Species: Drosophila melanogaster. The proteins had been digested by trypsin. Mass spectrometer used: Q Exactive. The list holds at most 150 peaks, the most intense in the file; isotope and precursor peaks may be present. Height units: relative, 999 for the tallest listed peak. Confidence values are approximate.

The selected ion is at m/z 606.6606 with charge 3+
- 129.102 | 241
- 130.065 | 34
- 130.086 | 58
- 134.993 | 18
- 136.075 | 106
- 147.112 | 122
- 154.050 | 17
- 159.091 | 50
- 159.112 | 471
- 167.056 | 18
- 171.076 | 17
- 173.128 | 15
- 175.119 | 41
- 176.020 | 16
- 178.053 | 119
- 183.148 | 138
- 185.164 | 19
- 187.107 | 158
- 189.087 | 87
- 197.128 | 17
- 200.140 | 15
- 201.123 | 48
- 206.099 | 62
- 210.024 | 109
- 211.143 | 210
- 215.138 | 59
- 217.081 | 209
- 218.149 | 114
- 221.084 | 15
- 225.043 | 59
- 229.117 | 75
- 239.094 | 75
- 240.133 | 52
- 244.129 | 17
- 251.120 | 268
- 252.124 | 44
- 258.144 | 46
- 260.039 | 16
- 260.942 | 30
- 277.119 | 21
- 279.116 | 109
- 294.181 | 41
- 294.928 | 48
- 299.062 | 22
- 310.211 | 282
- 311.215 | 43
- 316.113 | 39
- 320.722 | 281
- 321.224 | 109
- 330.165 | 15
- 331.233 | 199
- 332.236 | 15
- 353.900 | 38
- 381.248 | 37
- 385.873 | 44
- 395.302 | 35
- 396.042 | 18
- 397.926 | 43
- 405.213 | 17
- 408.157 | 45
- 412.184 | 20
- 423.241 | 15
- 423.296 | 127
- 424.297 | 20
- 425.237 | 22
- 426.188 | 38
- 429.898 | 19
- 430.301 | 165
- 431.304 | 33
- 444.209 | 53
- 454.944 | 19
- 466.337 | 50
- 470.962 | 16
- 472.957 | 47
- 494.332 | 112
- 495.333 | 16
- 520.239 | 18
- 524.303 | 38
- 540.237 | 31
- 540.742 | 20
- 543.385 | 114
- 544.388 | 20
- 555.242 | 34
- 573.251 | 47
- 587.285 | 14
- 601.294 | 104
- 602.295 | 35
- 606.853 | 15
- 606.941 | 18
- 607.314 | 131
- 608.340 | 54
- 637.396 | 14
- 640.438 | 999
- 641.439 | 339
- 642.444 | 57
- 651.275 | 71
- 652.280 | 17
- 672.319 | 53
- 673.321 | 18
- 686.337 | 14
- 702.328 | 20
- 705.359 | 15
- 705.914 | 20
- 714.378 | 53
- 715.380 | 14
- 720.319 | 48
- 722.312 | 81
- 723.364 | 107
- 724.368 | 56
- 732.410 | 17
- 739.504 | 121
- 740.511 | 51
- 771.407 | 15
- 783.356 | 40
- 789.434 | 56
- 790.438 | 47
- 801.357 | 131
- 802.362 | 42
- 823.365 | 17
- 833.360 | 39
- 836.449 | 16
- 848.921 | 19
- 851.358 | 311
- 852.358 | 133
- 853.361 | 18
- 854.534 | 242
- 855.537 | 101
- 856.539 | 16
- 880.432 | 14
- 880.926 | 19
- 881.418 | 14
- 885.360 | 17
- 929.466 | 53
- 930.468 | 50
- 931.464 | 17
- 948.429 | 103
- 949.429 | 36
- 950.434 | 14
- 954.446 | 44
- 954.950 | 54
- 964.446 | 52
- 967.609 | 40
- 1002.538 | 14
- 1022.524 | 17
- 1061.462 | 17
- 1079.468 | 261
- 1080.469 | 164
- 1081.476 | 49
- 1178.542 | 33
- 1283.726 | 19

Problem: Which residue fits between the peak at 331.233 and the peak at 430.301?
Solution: The match is valine (V): gap 99.068, residue mass 99.068.

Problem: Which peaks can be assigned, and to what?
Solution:
mz,ion
147.11,y1 +K
218.15,y2 +A
331.23,y3 +L
430.30,y4 +V
543.39,y5 +L
640.44,y6 +P
320.72,y6²⁺
739.50,y7 +V
854.53,y8 +D
967.61,y9 +I
705.91,y13²⁺
279.12,b2 +MF
408.16,b3 +E
651.28,b5 +KD
722.31,b6 +A
851.36,b7 +E
964.45,b8 +I
1079.47,b9 +D
540.24,b9²⁺
1178.54,b10 +V
129.10,y1-H2O
130.09,y1-NH3
200.14,y2-H2O
201.12,y2-NH3
1061.46,b9-H2O
251.12,a2
823.37,a7
183.15,internal PL-CO
197.13,internal VP
211.14,internal PL
229.12,internal ID
240.13,internal EK-H2O
244.13,internal KD
258.14,internal EK
277.12,internal FE
310.21,internal VPL
316.11,internal DAE
405.21,internal FEK
423.30,internal PLVL
425.24,internal IDVP
444.21,internal EKDA
494.33,internal PLVLA
520.24,internal FEKD
252.12,a2+i
311.22,internal VPL+i
321.22,y6²⁺+i
332.24,y3+i
424.30,internal PLVL+i
431.30,y4+i
495.33,internal PLVLA+i
540.74,b9²⁺+i
544.39,y5+i
641.44,y6+i
642.44,y6+2i
652.28,b5+i
740.51,y7+i
852.36,b7+i
853.36,b7+2i
855.54,y8+i
856.54,y8+2i
1080.47,b9+i
1081.48,b9+2i

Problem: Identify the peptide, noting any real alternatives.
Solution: MFEKDAEIDVPLVLAK (99%)

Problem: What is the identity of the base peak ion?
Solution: m/z 640.438 = y6; the last 6 residues (PLVLAK), charge 1+.

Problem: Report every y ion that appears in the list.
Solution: y1, y2, y3, y4, y5, y6, y7, y8, y9 and y13.